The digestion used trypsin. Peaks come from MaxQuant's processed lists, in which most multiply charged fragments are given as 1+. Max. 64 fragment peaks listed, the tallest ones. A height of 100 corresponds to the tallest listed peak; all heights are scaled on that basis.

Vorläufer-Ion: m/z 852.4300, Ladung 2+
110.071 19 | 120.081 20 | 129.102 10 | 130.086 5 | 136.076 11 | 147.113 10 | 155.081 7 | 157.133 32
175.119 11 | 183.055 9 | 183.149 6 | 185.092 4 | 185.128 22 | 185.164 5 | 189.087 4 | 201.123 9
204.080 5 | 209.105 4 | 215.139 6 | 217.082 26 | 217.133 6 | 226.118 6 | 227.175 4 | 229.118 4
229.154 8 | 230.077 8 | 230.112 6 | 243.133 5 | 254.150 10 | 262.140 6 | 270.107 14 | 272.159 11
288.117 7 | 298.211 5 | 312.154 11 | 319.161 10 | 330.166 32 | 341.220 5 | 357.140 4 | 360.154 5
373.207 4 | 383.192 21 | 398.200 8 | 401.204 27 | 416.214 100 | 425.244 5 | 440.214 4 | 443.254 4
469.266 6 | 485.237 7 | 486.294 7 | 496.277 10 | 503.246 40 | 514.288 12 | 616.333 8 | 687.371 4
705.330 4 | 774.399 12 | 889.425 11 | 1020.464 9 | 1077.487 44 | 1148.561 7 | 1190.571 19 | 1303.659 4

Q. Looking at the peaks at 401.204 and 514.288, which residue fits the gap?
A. Measured gap 113.084 versus residue mass 113.084: a match to leucine or isoleucine (L/I).

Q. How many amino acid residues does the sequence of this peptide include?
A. It contains 17 residues.

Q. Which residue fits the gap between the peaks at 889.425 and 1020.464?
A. They sit 131.039 apart, and that matches methionine (M) (residue mass 131.040).

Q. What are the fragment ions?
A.
416.214 y4
1077.487 y11
503.246 y5
157.133 a2
330.166 ISE internal
401.204 b4
217.082 SE internal
185.128 b2
383.192 b4-H2O
1190.571 y12
270.107 PGD internal
774.399 y8
514.288 b5
312.154 ISE-H2O internal
889.425 y9
272.159 b3
147.113 y1
129.102 y1-H2O
254.150 b3-H2O
319.161 y3
496.277 b5-H2O
201.123 IS internal
1020.464 y10
616.333 y6
398.200 y4-H2O
155.081 PG internal
486.294 a5
485.237 y5-H2O
262.140 y2
215.139 EL-CO internal
243.133 EL internal
130.086 y1-NH3
357.140 SPGD internal
687.371 y7
1303.659 y13
373.207 a4
227.175 LL internal
189.087 SE-CO internal
185.092 SP internal

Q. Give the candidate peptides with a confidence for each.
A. AISELLGMDSALSPGDK
Probability: 99%

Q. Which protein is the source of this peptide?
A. Rab5 GDP/GTP exchange factor isoform X1 (LOC118266918, A0A9R0EI99, Spodoptera frugiperda), residues 285 to 301 (other genes whose proteins hold it: 1).

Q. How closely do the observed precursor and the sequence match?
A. The deviation from the calculated m/z of 852.4297 is +0.4 ppm.

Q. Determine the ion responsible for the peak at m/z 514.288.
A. m/z 514.288 is labelled b5, which refers to the first 5 residues (AISEL), charge 1+.

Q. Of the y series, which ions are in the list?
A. y1, y2, y3, y4, y5, y6, y7, y8, y9, y10, y11, y12 and y13.